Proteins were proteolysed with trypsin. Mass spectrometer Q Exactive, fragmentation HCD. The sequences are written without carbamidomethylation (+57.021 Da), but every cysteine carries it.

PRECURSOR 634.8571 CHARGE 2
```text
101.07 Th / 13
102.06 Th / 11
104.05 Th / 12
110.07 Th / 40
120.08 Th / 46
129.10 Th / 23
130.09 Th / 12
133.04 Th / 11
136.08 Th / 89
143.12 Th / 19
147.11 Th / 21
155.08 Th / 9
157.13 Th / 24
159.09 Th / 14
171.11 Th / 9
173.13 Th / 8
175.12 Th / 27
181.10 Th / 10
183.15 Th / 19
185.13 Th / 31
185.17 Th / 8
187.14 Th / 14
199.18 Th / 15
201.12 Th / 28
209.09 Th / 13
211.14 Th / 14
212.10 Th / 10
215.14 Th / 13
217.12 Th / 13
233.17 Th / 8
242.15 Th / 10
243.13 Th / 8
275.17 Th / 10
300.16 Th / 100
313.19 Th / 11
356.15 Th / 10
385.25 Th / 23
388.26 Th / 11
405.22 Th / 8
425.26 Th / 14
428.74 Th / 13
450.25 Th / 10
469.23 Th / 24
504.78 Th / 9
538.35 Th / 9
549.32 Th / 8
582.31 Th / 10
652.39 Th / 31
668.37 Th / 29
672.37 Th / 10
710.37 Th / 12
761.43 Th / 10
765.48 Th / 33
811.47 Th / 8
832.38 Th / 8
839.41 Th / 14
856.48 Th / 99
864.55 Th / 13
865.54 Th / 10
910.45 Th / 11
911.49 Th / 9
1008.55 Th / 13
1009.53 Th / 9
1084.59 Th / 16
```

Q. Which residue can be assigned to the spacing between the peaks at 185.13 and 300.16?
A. The residue matching the gap of 115.03 is aspartate (D), residue mass 115.03.

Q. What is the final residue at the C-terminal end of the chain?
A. Lysine, written K.

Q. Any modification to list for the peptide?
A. No reportable modification.

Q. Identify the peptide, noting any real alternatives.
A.
* LADIPEEIIQK (prob. 99%)

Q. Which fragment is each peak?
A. b_3 300.16, y_7 856.48, b_2 185.13, a_2 157.13, IPEE internal 469.23, y_1-18 129.10, y_1 147.11, y_9 1084.59, y_7^2 428.74, Imm-Q 101.07, y_1-17 130.09, PEEIIQ internal 710.37, Imm-E 102.06, y_3 388.26, y_2 275.17, PEE internal 356.15, PEEII internal 582.31
Probably mixed in: EPDPNCCYVINLHIR (3+, m/z 633.97): y_1 175.12, y_3 425.26, y_4 538.35, y_5 652.39, y_6 765.48